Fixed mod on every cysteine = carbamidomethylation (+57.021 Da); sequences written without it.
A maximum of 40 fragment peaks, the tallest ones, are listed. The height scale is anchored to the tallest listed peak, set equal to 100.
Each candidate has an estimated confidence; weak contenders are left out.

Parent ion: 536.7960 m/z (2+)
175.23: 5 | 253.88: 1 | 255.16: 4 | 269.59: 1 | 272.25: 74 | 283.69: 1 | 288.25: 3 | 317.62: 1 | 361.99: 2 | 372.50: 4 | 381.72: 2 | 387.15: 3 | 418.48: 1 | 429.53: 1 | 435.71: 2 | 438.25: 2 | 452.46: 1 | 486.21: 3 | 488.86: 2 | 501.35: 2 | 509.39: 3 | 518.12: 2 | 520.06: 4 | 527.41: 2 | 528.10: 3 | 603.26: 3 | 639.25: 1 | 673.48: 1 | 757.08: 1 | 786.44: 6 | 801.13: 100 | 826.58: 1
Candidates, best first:
1. MIEIAKDPR 0.70
2. another sequence or form 0.30
Fragment matches:
175.23 y1
255.16 y2-NH3
272.25 y2
387.15 y3
801.13 b7

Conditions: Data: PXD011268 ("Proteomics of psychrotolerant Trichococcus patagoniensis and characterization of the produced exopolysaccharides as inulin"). organism=Trichococcus patagoniensis. The study examines cold adaptation in the psychrotolerant bacterium Trichococcus patagoniensis, which grows best at 30 °C but can grow below 0 °C and produces exopolysaccharide in the cold. Proteomes of cells grown at 0 °C and 30 °C were compared in quadruplicate cultures. Each sample was split into 4 gel slices, and the exopolysaccharide was characterised. Sample details: strain: DSM 18806T; material: cells; treatment: growth at 0 °C; extract: French press lysate, in-gel tryptic digest; fraction: gel slice c. Peptides were generated by digestion with trypsin. Instrument: LTQ Orbitrap, CID. Fragment masses are of low resolution, good to about 0.5 m/z.